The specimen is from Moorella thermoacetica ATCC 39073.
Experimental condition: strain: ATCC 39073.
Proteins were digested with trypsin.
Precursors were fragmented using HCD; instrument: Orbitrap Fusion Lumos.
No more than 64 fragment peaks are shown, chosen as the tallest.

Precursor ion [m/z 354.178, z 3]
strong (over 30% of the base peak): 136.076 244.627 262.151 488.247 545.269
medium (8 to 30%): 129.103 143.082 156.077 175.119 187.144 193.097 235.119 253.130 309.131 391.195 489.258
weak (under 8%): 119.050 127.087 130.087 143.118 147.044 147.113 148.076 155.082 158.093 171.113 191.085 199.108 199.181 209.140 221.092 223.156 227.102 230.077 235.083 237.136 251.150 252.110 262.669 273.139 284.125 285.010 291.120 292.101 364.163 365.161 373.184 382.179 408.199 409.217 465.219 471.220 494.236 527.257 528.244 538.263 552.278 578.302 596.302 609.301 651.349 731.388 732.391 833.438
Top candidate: TGNHVGIEPH (highly likely)
Mods: none | Backbone bonds with an ion: 4 of 9 | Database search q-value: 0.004 | Precursor neutral mass: 1059.512 Da | Termini: one end was not made by the enzyme
Fragment assignments:
156.077: y(1)
235.119: y(2)-H2O
253.130: y(2)
364.163: y(3)-H2O
552.278: y(5)
651.349: y(6)